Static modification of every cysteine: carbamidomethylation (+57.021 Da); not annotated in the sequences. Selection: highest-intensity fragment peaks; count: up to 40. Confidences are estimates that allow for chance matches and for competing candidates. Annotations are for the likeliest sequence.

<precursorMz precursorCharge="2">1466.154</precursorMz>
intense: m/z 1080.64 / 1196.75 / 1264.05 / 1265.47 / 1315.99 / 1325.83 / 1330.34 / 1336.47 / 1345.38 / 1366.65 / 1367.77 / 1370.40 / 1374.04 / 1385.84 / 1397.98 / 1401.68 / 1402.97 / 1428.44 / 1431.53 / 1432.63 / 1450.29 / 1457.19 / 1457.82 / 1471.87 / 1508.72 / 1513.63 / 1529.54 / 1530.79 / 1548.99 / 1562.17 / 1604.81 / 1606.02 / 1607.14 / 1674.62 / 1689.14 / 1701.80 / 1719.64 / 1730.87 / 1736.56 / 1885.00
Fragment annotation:
1513.63 → y13
1366.65 → y12
1196.75 → y10
1885.00 → y16
1457.19 → p-H2O++
1345.38 → y23++
1367.77 → y12 iso1
Plausible peptides:
  QGGYPSNTEIANWFGITEDTIAACCR [high, 90%]
PTMs: only the fixed ones | Elemental formula: C125H187N35O43S2 | Calculated mass: 2930.2963 Da | Share of listed intensity explained: 21% | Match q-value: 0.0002 | Neutral mass: 2930.293 Da | Stretches of unproven order: Q1-G3, Y4-I10, A11-W13, G15-I16, T17-R26

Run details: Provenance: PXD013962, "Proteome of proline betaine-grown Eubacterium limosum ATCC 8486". Sample: Eubacterium limosum. Sample details: strain: ATCC 8486; material: cells; medium: defined medium with 50 mM proline betaine; treatment: growth substrate proline betaine. Protein digestion was performed with trypsin. Mass spectrometer used: Orbitrap Fusion. Low-resolution MS/MS; allow 0.5 m/z on fragment masses.